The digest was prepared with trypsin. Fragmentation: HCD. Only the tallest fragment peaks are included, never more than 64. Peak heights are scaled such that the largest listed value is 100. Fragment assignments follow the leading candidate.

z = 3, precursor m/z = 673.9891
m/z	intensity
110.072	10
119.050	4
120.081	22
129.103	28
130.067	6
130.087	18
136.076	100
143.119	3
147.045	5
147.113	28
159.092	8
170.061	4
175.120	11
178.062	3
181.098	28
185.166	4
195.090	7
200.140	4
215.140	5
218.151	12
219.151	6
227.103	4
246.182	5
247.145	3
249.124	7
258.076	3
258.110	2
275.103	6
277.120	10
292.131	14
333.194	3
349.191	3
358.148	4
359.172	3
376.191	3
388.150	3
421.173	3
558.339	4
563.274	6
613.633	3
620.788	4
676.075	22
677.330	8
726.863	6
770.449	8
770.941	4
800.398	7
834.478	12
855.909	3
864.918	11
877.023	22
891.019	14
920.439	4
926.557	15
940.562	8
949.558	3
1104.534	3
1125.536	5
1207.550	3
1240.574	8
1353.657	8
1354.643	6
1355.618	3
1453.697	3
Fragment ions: y(1) (147.11), y(2) (218.15), y(3) (349.19), y(9) (1125.54), y(9)++ (563.27), y(10) (1240.57), y(10)++ (620.79), y(11) (1353.66), y(11)++ (677.33), y(12)++ (726.86), y(13)++ (800.40), y(14)++ (864.92), b(2) (292.13), b(3) (421.17), y(1)-H2O (129.10), y(1)-NH3 (130.09), y(2)-H2O (200.14), y(14)-H2O++ (855.91), y(15)-NH3++ (920.44), b(2)-NH3 (275.10), int(FV-CO) (219.15), int(FV) (247.15), int(EF-CO) (249.12), int(QE) (258.11), int(EF) (277.12), int(EFV) (376.19), Imm-F (120.08), Imm-Y (136.08)
Interpretation: YQEFVIDSEREQFMAK (0.99)
PTMs: none
Precursor mass error: +2.3 ppm
Share of listed intensity explained: 57%
Bond coverage: 9 of 15
Stretches of unproven order: Y1-Q2, S8-F13